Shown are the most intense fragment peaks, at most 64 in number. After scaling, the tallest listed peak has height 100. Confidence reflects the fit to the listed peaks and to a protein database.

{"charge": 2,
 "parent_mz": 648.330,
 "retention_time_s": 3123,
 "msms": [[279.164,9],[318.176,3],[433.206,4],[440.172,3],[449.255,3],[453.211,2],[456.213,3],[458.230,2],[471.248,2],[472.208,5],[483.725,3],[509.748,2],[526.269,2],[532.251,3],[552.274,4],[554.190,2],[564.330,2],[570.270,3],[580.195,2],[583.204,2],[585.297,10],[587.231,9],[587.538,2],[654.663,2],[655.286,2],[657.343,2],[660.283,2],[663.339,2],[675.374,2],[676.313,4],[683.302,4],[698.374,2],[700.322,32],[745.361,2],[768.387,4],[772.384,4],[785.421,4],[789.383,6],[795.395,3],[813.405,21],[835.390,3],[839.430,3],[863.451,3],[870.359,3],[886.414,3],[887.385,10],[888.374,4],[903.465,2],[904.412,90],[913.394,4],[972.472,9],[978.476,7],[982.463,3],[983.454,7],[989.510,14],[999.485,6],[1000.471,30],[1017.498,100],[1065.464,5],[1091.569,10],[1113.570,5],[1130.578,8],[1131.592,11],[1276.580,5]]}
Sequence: GFLDKNNDLLF (confidence 0.99)
Modifications: none
Chemical formula: C60H90N14O18
Matched intensity: 61%
Backbone bonds with an ion: 7 of 10
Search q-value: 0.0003
Observed mass: 1294.645 Da
Order taken from the database: G1-F2, K5-N7
Marked peaks:
mz,ion
279.164,y2
863.451,y7
978.476,y8
1091.569,y9
318.176,b3
433.206,b4
789.383,b7
904.412,b8
1017.498,b9
1130.578,b10
657.343,b6-H2O
886.414,b8-H2O
887.385,b8-NH3
999.485,b9-H2O
1000.471,b9-NH3
1113.570,b10-NH3
989.510,a9
471.248,int. LDKN
472.208,int. DKNN
888.374,b8-NH3 13C

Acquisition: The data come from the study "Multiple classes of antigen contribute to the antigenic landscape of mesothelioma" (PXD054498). The sample was obtained from Homo sapiens. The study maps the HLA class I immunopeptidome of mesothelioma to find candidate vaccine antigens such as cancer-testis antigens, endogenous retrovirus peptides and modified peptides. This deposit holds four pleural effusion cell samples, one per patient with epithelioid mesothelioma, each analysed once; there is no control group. Sample details: material: pleural effusion cells; clinical group: epithelioid malignant pleural mesothelioma; extract: HLA class I peptides (W6/32 immunoprecipitation). No protease digestion was performed before the peptides were measured. MS used: Bruker Daltonics timsTOF series.